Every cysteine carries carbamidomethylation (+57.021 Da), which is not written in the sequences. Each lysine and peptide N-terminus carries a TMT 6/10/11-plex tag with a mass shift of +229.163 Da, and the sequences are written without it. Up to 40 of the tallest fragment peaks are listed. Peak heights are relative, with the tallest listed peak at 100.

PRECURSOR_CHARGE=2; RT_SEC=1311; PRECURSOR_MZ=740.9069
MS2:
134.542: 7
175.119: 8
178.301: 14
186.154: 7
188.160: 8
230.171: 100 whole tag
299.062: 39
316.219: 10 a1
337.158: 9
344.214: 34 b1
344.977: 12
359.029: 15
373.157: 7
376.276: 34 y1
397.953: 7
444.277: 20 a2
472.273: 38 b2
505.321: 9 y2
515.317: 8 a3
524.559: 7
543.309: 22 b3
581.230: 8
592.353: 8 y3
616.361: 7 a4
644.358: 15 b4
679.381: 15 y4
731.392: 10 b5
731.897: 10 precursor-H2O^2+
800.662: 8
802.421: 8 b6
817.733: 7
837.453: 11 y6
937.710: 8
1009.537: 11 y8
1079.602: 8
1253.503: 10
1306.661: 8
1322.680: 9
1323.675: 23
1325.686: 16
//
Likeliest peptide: NQATSASSEK, almost certain
Chemical formula: C55[13C]8H107N15[15N]2O23 | Precursor mass error: +3.9 ppm | Intensity explained: 60% | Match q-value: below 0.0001 | From protein: Centrosomal protein of 170 kDa (Cep170, Q6A065) | Protein's organism: Mus musculus | Observed mass: 1479.799 Da

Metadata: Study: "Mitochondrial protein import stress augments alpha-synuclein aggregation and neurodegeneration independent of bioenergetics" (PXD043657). Taxonomy: Mus musculus. Experimental condition: material: spinal cord, Triton X-100 insoluble fraction; extract: 0.5% Triton X-100 insoluble fraction. The proteins underwent trypsin digestion. The instrument used was Orbitrap Fusion Lumos.